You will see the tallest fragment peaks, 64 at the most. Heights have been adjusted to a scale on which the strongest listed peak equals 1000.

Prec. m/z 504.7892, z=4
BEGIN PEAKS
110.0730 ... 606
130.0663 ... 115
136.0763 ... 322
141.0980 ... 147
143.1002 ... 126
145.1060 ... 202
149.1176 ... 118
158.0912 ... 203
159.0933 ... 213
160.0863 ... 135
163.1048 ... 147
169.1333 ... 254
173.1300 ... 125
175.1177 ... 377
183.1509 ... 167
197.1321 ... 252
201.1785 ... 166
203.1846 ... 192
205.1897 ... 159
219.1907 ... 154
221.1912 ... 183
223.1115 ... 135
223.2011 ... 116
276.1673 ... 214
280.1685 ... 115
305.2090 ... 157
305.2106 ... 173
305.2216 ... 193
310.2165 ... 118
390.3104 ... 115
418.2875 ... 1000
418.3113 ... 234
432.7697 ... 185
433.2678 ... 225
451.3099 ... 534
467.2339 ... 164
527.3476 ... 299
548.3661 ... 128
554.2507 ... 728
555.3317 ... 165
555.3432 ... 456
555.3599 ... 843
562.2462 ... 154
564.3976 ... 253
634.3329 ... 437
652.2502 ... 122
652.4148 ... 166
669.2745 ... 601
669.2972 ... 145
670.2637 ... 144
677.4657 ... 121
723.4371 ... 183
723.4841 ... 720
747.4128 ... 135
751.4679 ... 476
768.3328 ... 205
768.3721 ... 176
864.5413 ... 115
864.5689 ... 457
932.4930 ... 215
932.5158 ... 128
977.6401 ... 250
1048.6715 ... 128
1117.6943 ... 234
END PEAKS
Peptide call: (itraq8)-LHPVILASIVDSYER (secure, 99%)
Monoisotopic mass: 2015.1358 Da | Mass error: -4.0 ppm | Share of listed intensity explained: 45% | Bonds covered: 12 of 14 | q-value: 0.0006 | Source protein: Eukaryotic translation initiation factor 3 subunit F (EIF3F, A0ABI7ZN40) | Protein positions: 106-120 | Protein's organism: Felis catus | Order taken from the database: S8-I9, Y13-E14
Peaks accounted for:
175.1177  y1
467.2339  y3
554.2507  y4
669.2745  y5
768.3328  y6
418.2875  b1
555.3599  b2
652.4148  b3
751.4679  b4
864.5689  b5
977.6401  b6
1048.6715  b7
158.0912  y1-17
652.2502  y5-17
1117.6943  b8-18
527.3476  a2
110.0730  immonium H
136.0763  immonium Y
305.2106  cleaved tag

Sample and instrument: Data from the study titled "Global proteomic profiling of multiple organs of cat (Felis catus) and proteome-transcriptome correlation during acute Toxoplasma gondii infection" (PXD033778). Taxonomy: Felis catus. The sample: time: 7 days post-infection. Protease for the digest: trypsin. The mass spectrometer was TripleTOF 5600.